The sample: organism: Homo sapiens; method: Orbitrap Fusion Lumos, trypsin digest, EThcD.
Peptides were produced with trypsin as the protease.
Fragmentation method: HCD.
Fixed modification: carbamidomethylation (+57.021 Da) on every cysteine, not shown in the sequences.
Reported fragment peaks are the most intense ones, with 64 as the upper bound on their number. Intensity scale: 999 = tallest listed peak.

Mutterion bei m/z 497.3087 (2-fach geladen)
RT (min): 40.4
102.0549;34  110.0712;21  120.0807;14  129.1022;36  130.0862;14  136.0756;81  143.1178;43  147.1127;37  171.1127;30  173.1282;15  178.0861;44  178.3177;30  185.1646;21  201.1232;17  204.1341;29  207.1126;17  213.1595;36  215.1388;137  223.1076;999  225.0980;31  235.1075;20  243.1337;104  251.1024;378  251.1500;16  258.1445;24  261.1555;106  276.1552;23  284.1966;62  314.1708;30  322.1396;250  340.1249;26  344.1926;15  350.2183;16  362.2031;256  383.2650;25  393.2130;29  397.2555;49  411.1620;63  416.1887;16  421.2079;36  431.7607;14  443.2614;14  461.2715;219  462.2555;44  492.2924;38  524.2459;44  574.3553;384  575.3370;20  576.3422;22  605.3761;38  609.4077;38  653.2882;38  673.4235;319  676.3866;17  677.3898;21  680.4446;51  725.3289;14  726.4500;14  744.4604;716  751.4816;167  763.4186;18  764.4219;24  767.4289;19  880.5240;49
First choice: LEAALVHIK (very likely)
Modified residues: none
Molecular formula: C46H80N12O12
Theoretical neutral mass: 992.6019 Da
Mass error: +1.0 ppm
Intensity explained: 14%
Backbone bonds with an ion: 6 of 8
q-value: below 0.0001
Fragment matches:
102.0549: imm. E
110.0712: imm. H
129.1022: y1-18
130.0862: y1-17
147.1127: y1
215.1388: a2
243.1337: b2
314.1708: b3
397.2555: y3
431.7607: y8-18^2
609.4077: y5
680.4446: y6
751.4816: y7
880.5240: y8
Probably co-isolated: SHDALEASTLSVEK (3+, m/z 496.25): b2 225.0980, y2 276.1552, b3 340.1249, b4 411.1620, y4 462.2555, b5 524.2459, y5 575.3370, b6 653.2882, y6 676.3866, y7 763.4186